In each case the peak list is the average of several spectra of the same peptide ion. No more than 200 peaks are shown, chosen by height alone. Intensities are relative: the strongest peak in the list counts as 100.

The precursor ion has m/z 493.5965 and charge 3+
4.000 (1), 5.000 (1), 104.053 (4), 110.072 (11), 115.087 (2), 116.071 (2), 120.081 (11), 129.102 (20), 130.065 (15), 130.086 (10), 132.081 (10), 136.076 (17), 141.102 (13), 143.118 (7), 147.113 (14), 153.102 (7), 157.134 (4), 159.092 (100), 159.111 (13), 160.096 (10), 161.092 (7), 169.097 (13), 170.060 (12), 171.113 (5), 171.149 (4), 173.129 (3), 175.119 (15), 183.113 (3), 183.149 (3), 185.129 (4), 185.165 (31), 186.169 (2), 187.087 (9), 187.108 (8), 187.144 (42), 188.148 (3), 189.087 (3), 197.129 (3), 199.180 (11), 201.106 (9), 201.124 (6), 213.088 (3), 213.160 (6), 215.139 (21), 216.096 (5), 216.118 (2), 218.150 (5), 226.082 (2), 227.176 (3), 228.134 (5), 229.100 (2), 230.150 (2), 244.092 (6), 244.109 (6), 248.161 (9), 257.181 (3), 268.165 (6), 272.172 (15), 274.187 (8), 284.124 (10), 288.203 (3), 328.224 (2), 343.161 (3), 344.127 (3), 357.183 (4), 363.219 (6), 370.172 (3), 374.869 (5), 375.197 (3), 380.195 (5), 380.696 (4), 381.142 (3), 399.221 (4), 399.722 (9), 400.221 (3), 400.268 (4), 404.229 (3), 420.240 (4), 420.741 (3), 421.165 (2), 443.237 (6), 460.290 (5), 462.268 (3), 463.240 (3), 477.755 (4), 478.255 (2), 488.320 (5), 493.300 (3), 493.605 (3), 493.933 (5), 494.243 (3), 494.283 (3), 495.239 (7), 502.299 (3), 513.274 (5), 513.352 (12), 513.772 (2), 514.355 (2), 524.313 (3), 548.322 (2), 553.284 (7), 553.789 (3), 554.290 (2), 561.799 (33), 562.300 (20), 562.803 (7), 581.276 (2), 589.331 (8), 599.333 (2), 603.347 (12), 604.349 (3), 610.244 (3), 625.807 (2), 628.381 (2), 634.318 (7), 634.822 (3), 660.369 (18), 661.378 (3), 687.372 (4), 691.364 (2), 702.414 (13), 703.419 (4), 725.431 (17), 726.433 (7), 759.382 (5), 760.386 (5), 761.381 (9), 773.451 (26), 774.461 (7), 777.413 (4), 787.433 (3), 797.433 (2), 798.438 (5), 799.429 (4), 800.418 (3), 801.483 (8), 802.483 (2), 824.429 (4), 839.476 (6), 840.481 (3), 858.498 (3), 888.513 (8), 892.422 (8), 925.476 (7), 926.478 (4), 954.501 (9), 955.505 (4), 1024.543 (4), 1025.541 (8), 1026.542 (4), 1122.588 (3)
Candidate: LGWPADNPDLKPR
Certainty: almost certain, 99%
Modifications: none
Chemical formula: C67H103N19O19
Theoretical neutral mass: 1477.7678 Da
Intensity explained: 33%
Bonds covered: 11 of 12
Taxon: Escherichia coli
Peak identities: a2 (143.118), b2-H2O (153.102), immonium W (159.092), immonium W isotope (160.096), b2 (171.113), y1 (175.119), y4 2+ (257.181), y2 (272.172), internal-PAD (284.124), y6 2+ (363.219), y10 3+ (374.869), y10 3+ isotope (375.197), y3 (400.268), y7 2+ (420.240), y7 2+ isotope (420.741), y8 2+ (477.755), y8 2+ isotope (478.255), y9 2+ (513.274), y4 (513.352), y9 2+ isotope (513.772), y4 isotope (514.355), y10-NH3 2+ (553.284), y10-NH3 2+ isotope (553.789), y10-NH3 2+ 2nd isotope (554.290), y10 2+ (561.799), y10 2+ isotope (562.300), y10 2+ 2nd isotope (562.803), internal-PADNPD (610.244), y5 (628.381), y6 (725.431), y6 isotope (726.433), y7 (839.476), y7 isotope (840.481), y8 (954.501), y8 isotope (955.505), y9 (1025.541), y9 isotope (1026.542), y10 (1122.588)

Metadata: Material from Escherichia coli was analysed. Ion dissociation was performed by HCD.